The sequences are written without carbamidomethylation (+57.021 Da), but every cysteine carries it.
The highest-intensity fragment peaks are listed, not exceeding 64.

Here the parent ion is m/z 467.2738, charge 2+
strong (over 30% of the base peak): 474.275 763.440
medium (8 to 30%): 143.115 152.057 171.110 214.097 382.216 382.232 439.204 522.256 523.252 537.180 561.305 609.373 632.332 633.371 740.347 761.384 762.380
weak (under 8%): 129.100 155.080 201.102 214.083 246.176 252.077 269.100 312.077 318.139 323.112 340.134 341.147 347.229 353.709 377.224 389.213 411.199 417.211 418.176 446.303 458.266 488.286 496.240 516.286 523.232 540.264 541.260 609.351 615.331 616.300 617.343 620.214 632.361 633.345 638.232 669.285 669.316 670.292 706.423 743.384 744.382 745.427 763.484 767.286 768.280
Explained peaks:
347.229 → y3
446.303 → y4
609.351 → y5
706.423 → y6
353.709 → y6^2+
763.440 → y7
382.216 → y7^2+
171.110 → b2
129.100 → y1-H2O
745.427 → y7-H2O
458.266 → prec-H2O^2+
417.211 → int VGPY
Call: AVGPYVVTK
How sure: very strong
Modified residues: none; Molecular formula: C44H72N10O12; Theoretical neutral mass: 932.5331 Da; Share of listed intensity explained: 29%; Protein: 3-oxoacyl-[acyl-carrier-protein] synthase 1 (fabB, P0A953); Protein positions: 128-136; Precursor neutral mass: 932.533 Da

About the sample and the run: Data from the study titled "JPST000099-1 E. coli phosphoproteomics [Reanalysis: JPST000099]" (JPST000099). The sample is from Escherichia coli. Recorded for this sample: extract: phosphopeptide enrichment. The proteins had been digested by trypsin. Run on TripleTOF 5600.